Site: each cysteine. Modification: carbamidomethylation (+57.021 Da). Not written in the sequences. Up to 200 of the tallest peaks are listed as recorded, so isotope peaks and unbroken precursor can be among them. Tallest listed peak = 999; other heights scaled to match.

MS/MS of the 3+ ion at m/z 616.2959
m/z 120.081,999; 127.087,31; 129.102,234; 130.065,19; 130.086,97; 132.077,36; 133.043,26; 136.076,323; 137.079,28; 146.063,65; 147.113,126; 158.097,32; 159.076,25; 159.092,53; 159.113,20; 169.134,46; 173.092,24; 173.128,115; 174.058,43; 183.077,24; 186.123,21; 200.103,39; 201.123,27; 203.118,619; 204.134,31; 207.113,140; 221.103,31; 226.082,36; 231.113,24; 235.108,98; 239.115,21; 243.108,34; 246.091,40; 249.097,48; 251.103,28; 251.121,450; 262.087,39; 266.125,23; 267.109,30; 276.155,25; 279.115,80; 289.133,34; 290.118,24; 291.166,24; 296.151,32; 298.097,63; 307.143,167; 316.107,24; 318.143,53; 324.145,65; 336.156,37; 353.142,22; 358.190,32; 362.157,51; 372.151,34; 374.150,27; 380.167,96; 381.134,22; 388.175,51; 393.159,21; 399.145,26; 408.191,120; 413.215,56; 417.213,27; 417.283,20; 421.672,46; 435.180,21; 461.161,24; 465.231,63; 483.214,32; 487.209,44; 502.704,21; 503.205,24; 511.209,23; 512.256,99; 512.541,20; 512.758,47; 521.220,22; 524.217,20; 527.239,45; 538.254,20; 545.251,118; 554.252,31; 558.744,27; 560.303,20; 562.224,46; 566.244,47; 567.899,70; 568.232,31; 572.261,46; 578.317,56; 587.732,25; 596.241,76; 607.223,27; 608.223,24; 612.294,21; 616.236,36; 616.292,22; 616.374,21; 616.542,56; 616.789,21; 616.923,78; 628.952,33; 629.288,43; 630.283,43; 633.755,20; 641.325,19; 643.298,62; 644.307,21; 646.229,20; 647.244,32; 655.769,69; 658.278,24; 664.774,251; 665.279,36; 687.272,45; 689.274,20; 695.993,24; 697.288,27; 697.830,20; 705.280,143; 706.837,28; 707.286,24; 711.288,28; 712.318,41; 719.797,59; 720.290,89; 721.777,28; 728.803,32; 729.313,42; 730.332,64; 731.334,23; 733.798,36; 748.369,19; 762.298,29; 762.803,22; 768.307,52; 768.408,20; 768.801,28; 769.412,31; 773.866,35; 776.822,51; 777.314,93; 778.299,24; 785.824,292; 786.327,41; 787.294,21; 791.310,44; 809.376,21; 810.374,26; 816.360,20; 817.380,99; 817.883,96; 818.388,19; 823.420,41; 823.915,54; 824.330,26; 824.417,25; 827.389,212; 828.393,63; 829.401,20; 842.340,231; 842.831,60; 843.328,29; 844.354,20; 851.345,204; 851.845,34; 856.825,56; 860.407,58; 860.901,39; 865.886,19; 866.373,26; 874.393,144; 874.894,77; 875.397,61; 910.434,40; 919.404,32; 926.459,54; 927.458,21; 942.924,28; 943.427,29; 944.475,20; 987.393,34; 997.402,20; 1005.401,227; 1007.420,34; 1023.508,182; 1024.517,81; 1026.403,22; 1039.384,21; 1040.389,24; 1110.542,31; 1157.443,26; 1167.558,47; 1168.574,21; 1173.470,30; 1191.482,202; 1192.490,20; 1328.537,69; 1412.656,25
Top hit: YATVSGTGSPVGEEVHEK - 99%
PTMs: none; Elemental formula: C79H123N21O30; Monoisotopic mass: 1845.8745 Da; Precursor mass error: -4.7 ppm; Intensity explained: 18%; Bond coverage: 12 of 17; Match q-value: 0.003; Precursor neutral mass: 1845.866 Da; Residues whose order the peaks leave open: Y1-A2, S5-T7, G12-E13, E14-V15
Identified fragments: {"129.102": "y1-H2O", "130.065": "y2-NH3^2", "130.086": "y1-NH3", "136.076": "imm. Y", "137.079": "imm. Y M+1", "147.113": "y1", "207.113": "y3^2", "235.108": "b2", "276.155": "y2", "318.143": "b3-H2O", "336.156": "b3", "413.215": "y3", "417.213": "b4-H2O", "512.256": "y9^2", "512.758": "y9^2 M+1", "641.325": "y5", "697.830": "y14-H2O^2", "706.837": "y14^2", "809.376": "y7-H2O", "827.389": "y7", "828.393": "y7 M+1", "829.401": "y7 M+2", "926.459": "y8", "927.458": "y8 M+1", "1023.508": "y9", "1024.517": "y9 M+1", "1110.542": "y10", "1167.558": "y11", "1412.656": "y14"}

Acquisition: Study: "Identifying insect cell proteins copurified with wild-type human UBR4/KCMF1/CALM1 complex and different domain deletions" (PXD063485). organism=Trichoplusia ni. Experimental condition: strain: High Five cells; material: purified recombinant human UBR4/KCMF1/CALM1 complex with copurified insect proteins; extract: HisTrap affinity and size-exclusion purification. The digest was prepared with trypsin. Precursors were fragmented using HCD; instrument: Orbitrap Exploris 480.